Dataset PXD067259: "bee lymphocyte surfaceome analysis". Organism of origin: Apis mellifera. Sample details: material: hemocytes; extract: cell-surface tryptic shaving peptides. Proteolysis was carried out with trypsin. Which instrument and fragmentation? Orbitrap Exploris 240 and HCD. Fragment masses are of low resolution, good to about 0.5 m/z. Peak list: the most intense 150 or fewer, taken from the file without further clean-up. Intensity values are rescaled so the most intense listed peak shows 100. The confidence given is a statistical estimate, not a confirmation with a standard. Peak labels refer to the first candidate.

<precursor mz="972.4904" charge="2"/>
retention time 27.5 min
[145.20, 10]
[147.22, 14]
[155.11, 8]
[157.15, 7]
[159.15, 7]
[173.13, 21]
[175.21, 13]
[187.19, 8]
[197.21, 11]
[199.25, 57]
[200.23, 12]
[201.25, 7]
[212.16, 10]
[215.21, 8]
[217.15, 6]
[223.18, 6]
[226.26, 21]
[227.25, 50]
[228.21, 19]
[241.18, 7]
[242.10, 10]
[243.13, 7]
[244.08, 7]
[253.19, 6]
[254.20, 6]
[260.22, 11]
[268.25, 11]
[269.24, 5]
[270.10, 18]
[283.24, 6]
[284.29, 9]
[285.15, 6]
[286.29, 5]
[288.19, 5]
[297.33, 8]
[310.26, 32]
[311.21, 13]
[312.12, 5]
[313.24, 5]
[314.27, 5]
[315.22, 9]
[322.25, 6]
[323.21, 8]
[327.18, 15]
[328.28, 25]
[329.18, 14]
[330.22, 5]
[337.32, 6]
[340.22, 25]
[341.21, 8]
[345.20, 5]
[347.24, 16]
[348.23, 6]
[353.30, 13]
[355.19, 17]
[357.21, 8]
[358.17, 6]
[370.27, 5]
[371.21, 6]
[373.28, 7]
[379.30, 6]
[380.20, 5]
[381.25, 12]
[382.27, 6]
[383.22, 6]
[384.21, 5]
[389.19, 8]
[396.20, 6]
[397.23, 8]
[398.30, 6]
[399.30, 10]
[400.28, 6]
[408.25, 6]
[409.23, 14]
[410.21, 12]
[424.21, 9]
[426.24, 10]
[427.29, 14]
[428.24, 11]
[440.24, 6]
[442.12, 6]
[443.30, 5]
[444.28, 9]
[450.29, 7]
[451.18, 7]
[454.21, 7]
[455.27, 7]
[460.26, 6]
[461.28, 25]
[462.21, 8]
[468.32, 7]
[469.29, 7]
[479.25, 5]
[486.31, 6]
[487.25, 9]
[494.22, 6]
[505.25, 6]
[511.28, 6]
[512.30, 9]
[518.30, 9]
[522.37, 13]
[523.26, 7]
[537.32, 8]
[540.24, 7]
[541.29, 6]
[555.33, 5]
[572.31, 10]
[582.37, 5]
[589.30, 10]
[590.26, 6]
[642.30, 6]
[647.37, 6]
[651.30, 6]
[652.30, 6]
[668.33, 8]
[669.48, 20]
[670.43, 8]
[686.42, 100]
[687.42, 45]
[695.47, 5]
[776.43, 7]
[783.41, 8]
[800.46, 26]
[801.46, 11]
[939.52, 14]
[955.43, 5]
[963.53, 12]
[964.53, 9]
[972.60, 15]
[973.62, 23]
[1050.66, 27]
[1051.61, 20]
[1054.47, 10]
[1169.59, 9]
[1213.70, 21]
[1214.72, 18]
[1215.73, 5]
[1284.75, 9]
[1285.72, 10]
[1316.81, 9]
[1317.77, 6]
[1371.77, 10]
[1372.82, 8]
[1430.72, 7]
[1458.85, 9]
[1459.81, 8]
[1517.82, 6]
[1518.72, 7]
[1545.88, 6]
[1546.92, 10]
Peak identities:
| m/z | ion |
|---|---|
| 147.22 | y1 |
| 199.25 | a2 |
| 227.25 | b2 |
| 260.22 | y2 |
| 310.26 | b3-H2O |
| 328.28 | b3 |
| 347.24 | y3 |
| 381.25 | b4-H2O |
| 399.30 | b4 |
| 444.28 | y4-NH3 |
| 461.28 | y4 |
| 462.21 | y4 13C |
| 468.32 | b5-H2O |
| 486.31 | b5 |
| 555.33 | b6-H2O |
| 572.31 | y5-NH3 |
| 589.30 | y5 |
| 642.30 | b7-H2O |
| 686.42 | y6 |
| 687.42 | y6 13C |
| 783.41 | y7-NH3 |
| 800.46 | y7 |
| 801.46 | y7 13C |
| 1050.66 | y9 |
| 1051.61 | y9 13C |
| 1213.70 | y10 |
| 1214.72 | y10 13C |
| 1284.75 | y11 |
| 1371.77 | y12 |
| 1372.82 | y12 13C |
| 1458.85 | y13 |
| 1459.81 | y13 13C |
Peptide call: LLTASSSAYSYNPQNSIK
Probability correct: 99%
PTMs: none
Molecular formula: C85H134N22O30
Precursor error: +1.4 ppm
Explained intensity: 39%
Cleavages seen: 15 of 17
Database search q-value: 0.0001
Protein: Dolichyl-diphosphooligosaccharide--protein glycosyltransferase 48 kDa subunit (552051, A0A7M7IM62)
Position in protein: 190-207
Taxon: Apis mellifera
Residues the ladder does not order: S10-Y11